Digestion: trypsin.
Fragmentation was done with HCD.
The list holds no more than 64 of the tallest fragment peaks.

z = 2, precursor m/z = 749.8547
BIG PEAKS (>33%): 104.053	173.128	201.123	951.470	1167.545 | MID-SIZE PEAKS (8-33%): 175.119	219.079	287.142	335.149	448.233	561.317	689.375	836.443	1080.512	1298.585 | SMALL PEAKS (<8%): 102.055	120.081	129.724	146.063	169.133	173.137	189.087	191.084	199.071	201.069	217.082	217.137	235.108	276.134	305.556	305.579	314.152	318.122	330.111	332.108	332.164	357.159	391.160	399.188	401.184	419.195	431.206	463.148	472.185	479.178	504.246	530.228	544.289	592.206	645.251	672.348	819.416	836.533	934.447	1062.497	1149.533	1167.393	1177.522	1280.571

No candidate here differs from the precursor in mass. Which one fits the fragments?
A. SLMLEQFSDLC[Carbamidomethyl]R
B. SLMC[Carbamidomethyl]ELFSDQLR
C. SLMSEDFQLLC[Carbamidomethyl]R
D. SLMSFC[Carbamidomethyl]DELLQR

The answer is C.

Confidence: 0.99
Fragment ions: y1 175.119; y2 335.149; y3 448.233; y4 561.317; y5 689.375; y6 836.443; y7 951.470; y8 1080.512; y9 1167.545; y10 1298.585; b2 201.123; b3 332.164; b4 419.195; y2-NH3 318.122; y3-NH3 431.206; y4-NH3 544.289; y5-NH3 672.348; y6-NH3 819.416; y7-NH3 934.447; y8-H2O 1062.497; y9-H2O 1149.533; y10-H2O 1280.571; b3-H2O 314.152; b4-H2O 401.184; b5-H2O 530.228; b6-H2O 645.251; a2 173.128; int SE-CO 189.087; int MS-CO 191.084; int SE-H2O 199.071; int MS-H2O 201.069; int SE 217.082; int MS 219.079; int FQ 276.134; int SED 332.108; int DFQ 391.160; int MSED 463.148; int SEDF 479.178; int DFQL 504.246; Imm-E 102.055; Imm-M 104.053; Imm-F 120.081